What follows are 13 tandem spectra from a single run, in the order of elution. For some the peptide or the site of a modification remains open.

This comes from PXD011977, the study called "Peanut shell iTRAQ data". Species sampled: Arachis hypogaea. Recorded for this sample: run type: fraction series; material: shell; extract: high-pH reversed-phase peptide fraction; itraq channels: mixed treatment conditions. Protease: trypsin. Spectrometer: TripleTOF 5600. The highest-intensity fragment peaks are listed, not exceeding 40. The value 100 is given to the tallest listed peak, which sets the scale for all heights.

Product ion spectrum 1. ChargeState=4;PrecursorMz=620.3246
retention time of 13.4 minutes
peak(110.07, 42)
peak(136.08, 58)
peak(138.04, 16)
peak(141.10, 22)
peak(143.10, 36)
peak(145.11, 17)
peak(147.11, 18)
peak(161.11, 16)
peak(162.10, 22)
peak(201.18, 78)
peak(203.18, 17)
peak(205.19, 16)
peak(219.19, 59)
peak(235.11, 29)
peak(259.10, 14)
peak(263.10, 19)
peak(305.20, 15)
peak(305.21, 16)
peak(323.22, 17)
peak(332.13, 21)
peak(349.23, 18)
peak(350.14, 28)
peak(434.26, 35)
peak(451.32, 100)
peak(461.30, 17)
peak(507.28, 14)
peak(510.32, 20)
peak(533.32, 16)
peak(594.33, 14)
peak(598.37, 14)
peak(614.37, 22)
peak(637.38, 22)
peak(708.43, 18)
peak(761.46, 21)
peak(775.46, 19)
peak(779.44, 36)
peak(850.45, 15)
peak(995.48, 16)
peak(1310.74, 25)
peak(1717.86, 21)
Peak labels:
451.32 y1
614.37 y2
761.46 y3
434.26 b1
533.32 b2
598.37 b5²⁺
1310.74 b6
1717.86 b9
850.45 b9-H2O²⁺
136.08 immonium Y
305.21 tag ion
Sequence: [iTRAQ8plex]-EVTK[iTRAQ8plex]EDYN[Deamidated]EFYK[iTRAQ8plex] - about even, 50%; or [iTRAQ8plex]-EVTK[iTRAQ8plex]EDYNEFYK[iTRAQ8plex] isolated at M+1 - about even, 45%
The 1 Da shift has two readings: isotope or deamidation.

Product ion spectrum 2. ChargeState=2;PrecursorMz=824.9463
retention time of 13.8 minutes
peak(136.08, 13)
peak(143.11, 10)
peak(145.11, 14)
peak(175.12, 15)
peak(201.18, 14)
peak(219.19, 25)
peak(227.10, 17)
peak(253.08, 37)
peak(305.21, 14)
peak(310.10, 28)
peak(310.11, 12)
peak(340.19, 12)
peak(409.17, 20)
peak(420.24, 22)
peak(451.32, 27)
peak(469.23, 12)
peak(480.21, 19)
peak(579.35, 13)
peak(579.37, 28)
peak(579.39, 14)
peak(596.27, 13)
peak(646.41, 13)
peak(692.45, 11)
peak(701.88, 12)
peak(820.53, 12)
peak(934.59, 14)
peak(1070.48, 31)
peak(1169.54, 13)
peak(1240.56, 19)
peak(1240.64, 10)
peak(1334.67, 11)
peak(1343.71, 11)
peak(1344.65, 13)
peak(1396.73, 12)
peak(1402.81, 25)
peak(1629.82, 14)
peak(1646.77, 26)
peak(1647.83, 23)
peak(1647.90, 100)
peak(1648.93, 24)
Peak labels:
451.32 y1
420.24 b1
646.41 b3
1647.90 parent
136.08 immonium Y
305.21 tag ion
Sequence: [iTRAQ8plex]-DLIYASDDK[iTRAQ8plex] isolated at M+1 - less likely, 30%

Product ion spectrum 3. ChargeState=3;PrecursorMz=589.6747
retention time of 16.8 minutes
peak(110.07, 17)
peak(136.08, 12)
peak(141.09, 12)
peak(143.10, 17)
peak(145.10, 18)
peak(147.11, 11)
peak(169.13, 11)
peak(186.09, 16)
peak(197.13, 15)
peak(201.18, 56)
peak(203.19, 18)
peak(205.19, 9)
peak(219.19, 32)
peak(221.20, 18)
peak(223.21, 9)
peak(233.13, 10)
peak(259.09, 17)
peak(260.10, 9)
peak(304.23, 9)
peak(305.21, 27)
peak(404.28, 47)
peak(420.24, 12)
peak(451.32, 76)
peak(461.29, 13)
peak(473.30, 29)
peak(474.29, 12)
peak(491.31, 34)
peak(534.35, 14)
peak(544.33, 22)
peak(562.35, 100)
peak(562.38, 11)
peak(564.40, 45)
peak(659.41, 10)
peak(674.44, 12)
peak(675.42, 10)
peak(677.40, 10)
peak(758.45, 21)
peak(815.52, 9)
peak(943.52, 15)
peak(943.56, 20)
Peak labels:
451.32 y1
564.40 y2
404.28 b1
491.31 b2
562.35 b3
659.41 b4
943.56 b7
674.44 y3-H2O
473.30 b2-H2O
544.33 b3-H2O
534.35 a3
169.13 PV-CO internal
186.09 GQ internal
197.13 PV internal
305.21 tag ion
Sequence: [iTRAQ8plex]-VSAPVGQMQLK[iTRAQ8plex] isolated at M+1 - more likely than not, 70%; or [iTRAQ8plex]-VSAPVGQMQ[Deamidated]LK[iTRAQ8plex] - less likely, 15%
The 1 Da shift has two readings: isotope or deamidation.

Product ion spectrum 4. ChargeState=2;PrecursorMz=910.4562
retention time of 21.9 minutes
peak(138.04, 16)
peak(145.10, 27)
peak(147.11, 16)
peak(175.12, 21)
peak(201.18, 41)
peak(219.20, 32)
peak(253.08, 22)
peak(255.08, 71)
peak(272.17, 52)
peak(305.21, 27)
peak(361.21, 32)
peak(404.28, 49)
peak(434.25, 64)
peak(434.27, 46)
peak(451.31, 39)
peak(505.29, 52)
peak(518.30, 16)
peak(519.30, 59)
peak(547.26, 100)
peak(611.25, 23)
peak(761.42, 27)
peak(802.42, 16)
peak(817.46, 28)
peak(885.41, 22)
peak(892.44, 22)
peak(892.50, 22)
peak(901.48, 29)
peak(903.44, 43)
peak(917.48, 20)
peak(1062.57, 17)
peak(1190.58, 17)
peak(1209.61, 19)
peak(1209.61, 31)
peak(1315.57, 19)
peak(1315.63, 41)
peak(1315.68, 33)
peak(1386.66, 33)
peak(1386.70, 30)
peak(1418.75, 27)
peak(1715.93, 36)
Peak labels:
175.12 y1
547.26 y4
903.44 y7
1315.63 y11
1386.66 y12
434.25 b1
505.29 b2
917.48 b6
885.41 y7-H2O
305.21 tag ion
Sequence: [iTRAQ8plex]-EAPTVN[Deamidated]QIDGEWR - more likely than not, 75%

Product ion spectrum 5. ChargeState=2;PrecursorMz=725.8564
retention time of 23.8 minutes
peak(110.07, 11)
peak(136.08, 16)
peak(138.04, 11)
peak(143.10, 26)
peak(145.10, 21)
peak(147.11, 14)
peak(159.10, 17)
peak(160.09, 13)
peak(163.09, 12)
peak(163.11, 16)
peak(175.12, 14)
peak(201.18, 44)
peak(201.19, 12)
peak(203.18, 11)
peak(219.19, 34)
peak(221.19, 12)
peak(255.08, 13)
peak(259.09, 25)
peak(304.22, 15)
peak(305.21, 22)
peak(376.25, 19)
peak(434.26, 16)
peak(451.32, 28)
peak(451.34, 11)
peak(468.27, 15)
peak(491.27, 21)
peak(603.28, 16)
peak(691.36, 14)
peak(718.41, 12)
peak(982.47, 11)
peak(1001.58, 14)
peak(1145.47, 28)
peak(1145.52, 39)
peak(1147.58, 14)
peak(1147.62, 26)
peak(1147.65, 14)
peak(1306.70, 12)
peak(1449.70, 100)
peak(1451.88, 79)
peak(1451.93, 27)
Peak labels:
175.12 y1
603.28 y5
468.27 b1
136.08 immonium Y
Sequence: [iTRAQ8plex]-YMFTPAEMR isolated at M+1 - about even, 50%

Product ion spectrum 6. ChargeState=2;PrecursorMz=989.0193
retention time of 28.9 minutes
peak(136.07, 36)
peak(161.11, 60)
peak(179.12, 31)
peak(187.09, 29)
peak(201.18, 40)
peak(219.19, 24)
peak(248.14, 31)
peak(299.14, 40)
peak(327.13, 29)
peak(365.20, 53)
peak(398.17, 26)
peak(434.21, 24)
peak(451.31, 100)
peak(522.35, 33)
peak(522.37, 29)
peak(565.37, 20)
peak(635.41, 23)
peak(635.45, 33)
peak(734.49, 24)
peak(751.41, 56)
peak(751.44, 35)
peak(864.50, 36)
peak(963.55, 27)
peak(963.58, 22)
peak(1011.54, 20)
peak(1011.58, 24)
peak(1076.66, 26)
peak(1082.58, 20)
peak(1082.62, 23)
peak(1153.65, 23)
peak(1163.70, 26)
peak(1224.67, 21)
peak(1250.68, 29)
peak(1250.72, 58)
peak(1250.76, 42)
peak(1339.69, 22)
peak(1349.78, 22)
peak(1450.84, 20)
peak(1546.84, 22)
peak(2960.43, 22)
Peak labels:
451.31 y1
522.35 y2
635.45 y3
734.49 y4
963.58 y6
1076.66 y7
1163.70 y8
1250.72 y9
1349.78 y10
1450.84 y11
327.13 b2
398.17 b3
299.14 a2
Sequence: YYAETVSSLNDVLAK[iTRAQ8plex] - almost certain, 99%
Modified residues: an iTRAQ 8-plex tag on K15; Order taken from the database: N10-D11

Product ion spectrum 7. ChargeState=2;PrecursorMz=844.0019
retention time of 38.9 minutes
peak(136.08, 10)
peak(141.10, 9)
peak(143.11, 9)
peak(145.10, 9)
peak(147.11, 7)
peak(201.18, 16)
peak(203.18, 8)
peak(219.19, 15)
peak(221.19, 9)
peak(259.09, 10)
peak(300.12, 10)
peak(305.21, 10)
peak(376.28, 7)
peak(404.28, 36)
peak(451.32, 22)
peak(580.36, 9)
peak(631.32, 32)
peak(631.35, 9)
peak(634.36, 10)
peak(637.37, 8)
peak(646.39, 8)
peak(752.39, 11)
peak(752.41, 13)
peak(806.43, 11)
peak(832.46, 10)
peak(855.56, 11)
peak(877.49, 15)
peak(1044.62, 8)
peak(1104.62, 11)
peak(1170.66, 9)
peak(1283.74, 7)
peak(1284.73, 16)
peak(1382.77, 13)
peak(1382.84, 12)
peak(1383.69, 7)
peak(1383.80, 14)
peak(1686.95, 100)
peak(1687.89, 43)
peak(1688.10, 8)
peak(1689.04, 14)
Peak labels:
1170.66 y12
1283.74 y13
404.28 b1
832.46 b5
1044.62 b7
305.21 tag ion
Sequence: [iTRAQ8plex]-VLEADIVVVGVGGR - more likely than not, 80%

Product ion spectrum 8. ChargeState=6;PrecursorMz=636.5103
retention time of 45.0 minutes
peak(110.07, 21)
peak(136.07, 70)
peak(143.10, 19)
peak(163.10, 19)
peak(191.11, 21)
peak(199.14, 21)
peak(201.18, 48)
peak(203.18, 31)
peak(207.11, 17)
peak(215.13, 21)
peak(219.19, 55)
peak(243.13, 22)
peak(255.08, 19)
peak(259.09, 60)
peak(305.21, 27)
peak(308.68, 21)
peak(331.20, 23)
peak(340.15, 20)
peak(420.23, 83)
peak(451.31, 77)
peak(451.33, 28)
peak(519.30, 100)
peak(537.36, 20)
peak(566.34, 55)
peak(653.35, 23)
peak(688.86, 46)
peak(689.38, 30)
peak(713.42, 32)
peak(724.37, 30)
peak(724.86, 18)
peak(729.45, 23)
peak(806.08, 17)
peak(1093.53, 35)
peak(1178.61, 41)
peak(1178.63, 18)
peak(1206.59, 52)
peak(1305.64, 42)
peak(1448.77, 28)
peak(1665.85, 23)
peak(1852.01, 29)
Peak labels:
566.34 y2
420.23 b1
519.30 b2
729.45 b4
110.07 immonium H
Sequence: [iTRAQ8plex]-DVPLLEEVVVLEGAGHFLHQERPHEIN[Deamidated]K[iTRAQ8plex] - about even, 55%

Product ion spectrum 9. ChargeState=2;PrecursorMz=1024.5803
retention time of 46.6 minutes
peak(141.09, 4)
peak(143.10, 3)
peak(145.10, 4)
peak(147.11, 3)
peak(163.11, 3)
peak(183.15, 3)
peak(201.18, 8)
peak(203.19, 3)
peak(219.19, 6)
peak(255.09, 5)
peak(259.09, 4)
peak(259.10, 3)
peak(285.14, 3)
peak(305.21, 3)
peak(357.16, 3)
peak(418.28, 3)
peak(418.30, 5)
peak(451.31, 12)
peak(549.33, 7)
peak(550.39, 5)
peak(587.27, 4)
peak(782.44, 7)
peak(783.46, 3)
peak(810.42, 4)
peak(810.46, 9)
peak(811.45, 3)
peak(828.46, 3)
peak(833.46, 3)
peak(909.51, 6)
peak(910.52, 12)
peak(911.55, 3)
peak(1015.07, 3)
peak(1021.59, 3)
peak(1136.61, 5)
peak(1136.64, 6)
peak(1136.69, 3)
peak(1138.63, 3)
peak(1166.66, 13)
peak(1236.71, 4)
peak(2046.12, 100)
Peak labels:
451.31 y1
550.39 y2
1136.64 y7
418.30 b1
549.33 b2
810.46 b5
909.51 b6
305.21 tag ion
910.52 b6 iso1
Sequence: [iTRAQ8plex]-LMGGFVPMQMVVK[iTRAQ8plex] isolated at M+3 - almost certain, 99%
Modified residues: an iTRAQ 8-plex tag on the N-terminus and an iTRAQ 8-plex tag on K13; Order taken from the database: G3-F5, P7-V11

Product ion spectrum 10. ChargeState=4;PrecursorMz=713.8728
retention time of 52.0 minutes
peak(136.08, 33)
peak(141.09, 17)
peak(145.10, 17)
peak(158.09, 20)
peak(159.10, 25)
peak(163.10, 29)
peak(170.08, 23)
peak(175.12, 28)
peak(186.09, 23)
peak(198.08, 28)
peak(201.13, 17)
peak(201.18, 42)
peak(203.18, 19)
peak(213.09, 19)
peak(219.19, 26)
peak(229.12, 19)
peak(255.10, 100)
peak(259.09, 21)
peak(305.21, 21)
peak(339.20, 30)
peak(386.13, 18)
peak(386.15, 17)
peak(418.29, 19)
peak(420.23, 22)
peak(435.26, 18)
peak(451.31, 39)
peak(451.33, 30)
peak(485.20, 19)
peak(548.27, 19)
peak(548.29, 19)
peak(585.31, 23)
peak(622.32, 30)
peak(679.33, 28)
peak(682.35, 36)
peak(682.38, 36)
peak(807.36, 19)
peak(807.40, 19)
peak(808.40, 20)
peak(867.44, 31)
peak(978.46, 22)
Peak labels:
585.31 y5
867.44 y8
420.23 b1
622.32 b3
679.33 b4
807.40 b5
158.09 y1-NH3
305.21 tag ion
808.40 b5 iso1
Sequence: [iTRAQ8plex]-DAMGQPMPIQALATALANAPPGQQR isolated at M+1 - more likely than not, 70%

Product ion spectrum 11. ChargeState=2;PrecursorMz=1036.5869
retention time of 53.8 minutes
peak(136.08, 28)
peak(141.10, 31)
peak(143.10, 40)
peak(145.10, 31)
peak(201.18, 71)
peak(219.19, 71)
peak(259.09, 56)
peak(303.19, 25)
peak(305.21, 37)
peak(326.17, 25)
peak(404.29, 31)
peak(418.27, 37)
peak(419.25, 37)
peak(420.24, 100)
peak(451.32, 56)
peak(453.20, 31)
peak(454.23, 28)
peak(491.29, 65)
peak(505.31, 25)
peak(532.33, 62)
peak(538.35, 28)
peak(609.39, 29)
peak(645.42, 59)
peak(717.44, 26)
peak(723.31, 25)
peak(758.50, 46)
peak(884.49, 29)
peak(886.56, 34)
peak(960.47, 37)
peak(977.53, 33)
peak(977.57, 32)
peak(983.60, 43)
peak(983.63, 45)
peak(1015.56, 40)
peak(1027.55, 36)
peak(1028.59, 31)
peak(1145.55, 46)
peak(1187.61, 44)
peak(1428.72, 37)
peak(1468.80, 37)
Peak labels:
1468.80 y13
419.25 b1
1027.55 parent-NH3²⁺
136.08 immonium Y
Sequence: [iTRAQ8plex]-NAIAQALVFYYPLAGR isolated at M+1 - about even, 50%; or [iTRAQ8plex]-N[Deamidated]AIAQALVFYYPLAGR - less likely, 5%; or [iTRAQ8plex]-EASK[iTRAQ8plex]LFNSLGELR - less likely, 5%

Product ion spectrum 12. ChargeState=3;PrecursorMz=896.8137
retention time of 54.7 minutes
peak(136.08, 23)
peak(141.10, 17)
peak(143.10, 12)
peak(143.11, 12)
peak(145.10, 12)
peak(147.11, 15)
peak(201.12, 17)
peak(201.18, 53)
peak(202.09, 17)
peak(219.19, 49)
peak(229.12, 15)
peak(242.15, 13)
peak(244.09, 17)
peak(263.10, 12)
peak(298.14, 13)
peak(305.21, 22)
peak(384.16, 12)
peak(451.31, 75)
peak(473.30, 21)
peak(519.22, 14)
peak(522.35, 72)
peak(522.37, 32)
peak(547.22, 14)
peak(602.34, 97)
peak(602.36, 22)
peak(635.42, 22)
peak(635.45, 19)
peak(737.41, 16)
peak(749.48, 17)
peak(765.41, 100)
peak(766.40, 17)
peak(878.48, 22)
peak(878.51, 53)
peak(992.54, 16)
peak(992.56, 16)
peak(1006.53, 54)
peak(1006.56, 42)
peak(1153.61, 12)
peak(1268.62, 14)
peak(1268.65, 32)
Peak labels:
451.31 y1
522.35 y2
635.42 y3
749.48 y4
992.56 y6
473.30 b2
602.34 b3
765.41 b4
878.48 b5
1006.56 b6
1153.61 b7
1268.65 b8
737.41 a4
201.12 SL internal
229.12 DL internal
242.15 LQ internal
244.09 DQ internal
263.10 FD internal
136.08 immonium Y
305.21 tag ion
Sequence: [iTRAQ8plex]-PAEYLQFDLDSLDQNLAK[iTRAQ8plex] - almost certain, 99%
Modified residues: an iTRAQ 8-plex tag on the N-terminus and an iTRAQ 8-plex tag on K18; Order taken from the database: P1-A2, L9-L12, D13-Q14

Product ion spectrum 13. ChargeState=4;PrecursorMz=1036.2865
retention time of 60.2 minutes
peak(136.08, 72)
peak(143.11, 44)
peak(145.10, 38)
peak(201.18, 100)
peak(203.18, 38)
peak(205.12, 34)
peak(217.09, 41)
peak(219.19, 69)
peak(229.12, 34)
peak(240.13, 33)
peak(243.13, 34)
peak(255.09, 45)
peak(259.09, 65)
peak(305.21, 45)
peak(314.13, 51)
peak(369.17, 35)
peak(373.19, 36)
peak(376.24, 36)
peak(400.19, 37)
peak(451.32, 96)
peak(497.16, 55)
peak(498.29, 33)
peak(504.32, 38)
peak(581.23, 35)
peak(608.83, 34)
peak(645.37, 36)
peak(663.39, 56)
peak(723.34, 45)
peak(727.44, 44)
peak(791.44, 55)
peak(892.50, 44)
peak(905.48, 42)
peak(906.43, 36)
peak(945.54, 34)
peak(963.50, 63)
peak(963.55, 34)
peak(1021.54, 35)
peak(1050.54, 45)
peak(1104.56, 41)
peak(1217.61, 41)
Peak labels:
451.32 y1
727.44 y3
1104.56 y6
1217.61 y7
376.24 b1
663.39 b4
791.44 b5
892.50 b6
963.55 b7
945.54 b7-H2O
314.13 PDT internal
305.21 tag ion
Sequence: [iTRAQ8plex]-ASSIQTASTTELDAVSAFSEIVPDTVIFDDFEK[iTRAQ8plex] - highly likely, 90%
Modified residues: an iTRAQ 8-plex tag on the N-terminus and an iTRAQ 8-plex tag on K33; Peptide ends: one end was not made by the enzyme; Order taken from the database: S2-I4, S8-V26, F28-D30, F31-E32